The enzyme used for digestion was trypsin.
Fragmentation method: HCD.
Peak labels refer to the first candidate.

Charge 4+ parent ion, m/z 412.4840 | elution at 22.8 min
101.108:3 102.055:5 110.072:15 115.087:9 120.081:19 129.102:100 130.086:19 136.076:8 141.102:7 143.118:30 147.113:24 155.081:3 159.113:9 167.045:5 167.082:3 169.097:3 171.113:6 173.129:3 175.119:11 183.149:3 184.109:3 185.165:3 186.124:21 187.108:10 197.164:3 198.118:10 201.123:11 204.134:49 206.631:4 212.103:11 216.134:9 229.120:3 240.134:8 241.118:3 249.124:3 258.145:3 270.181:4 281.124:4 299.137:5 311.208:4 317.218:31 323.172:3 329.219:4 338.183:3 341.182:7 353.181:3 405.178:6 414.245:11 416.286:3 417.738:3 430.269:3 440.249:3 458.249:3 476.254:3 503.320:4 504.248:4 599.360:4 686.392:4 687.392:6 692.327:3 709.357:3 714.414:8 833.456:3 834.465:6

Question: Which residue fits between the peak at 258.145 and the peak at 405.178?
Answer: The match is methionine (M) with oxidation: gap 147.033, residue mass 147.035.

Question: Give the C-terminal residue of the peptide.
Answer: K, lysine.

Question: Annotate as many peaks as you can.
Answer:
147.113 y1
204.134 y2
317.218 y3
159.113 y3^2+
416.286 y4
503.320 y5
714.414 y7
258.145 b2
405.178 b3
504.248 b4
692.327 b6
129.102 y1-18
130.086 y1-17
186.124 y2-18
187.108 y2-17
686.392 y13-18^2+
240.134 b2-18
241.118 b2-17
341.182 b3-64
440.249 b4-64
458.249 b8-18^2+
101.108 a1
476.254 a4
270.181 internal VLG
281.124 internal PNS-18
299.137 internal PNS
311.208 internal SKL-18
329.219 internal SKL
430.269 internal TSKL
102.055 immonium E

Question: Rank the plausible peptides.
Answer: KEM(ox)VTSKLPNSVLGK
Confidence: 99%

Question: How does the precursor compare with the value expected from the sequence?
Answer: Computed m/z 412.4841, giving -0.2 ppm error.

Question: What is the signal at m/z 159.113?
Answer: The m/z 159.113 peak is y3^2+, meaning the last 3 residues (LGK), charge 2+.

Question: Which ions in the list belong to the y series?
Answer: y1, y2, y3, y4, y5 and y7.

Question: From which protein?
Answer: EH domain-containing protein 4 (EHD4, Q9H223), residues 472 to 486.